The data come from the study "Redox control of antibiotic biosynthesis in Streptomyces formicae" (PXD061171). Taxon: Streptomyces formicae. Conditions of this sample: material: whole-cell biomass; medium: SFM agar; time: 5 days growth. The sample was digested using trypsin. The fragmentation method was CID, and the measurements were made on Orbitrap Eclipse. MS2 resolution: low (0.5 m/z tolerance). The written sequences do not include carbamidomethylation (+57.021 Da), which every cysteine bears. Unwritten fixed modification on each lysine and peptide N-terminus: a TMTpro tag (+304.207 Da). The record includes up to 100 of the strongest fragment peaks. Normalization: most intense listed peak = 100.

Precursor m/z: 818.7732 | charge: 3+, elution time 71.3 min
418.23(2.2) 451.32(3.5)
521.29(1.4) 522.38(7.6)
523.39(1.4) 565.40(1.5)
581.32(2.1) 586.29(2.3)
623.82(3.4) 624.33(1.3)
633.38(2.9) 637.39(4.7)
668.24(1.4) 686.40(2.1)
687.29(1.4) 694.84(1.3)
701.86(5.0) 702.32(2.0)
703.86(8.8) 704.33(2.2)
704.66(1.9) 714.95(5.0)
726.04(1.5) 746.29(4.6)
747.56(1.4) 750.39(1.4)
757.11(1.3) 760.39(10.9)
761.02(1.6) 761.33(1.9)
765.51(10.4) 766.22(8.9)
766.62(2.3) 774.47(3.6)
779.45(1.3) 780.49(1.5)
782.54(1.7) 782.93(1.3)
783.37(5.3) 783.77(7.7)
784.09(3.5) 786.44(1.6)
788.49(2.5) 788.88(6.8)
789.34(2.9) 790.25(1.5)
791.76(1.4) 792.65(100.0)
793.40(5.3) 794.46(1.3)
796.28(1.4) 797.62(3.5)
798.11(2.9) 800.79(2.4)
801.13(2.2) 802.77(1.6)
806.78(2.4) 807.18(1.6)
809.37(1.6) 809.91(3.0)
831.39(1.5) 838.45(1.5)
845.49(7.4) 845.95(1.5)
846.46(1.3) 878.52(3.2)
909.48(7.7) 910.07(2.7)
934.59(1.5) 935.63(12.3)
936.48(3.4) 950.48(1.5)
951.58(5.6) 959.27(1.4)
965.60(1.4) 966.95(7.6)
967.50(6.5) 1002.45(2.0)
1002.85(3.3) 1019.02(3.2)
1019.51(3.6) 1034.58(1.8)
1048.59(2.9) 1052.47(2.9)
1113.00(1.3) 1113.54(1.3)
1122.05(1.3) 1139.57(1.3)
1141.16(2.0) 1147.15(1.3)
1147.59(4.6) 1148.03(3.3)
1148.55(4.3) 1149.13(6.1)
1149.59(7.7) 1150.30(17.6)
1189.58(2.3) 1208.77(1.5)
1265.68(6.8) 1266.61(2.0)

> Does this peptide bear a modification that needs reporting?
None.

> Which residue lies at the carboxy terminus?
Lysine [K].

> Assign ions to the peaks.
b1 = 418.23, y1 = 451.32, y2 = 522.38, y2 iso1 = 523.39, b10²⁺ = 623.82, y9²⁺ = 633.38, y3 = 637.39, y10²⁺ = 701.86, b11²⁺ = 703.86, b12²⁺ = 760.39, y4 = 765.51, b13²⁺ = 788.88, b14²⁺ = 845.49, y5 = 878.52, b15²⁺ = 909.48, y6 = 935.63, b16²⁺ = 966.95, y17²⁺ = 1019.02, y7 = 1048.59, b9 = 1189.58, y9 = 1265.68, y9 iso1 = 1266.61

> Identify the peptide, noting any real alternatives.
1. IFGGANTSHGCIGLQDAK | 99%

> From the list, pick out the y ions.
y1, y2, y3, y4, y5, y6, y7, y9, y10 and y17.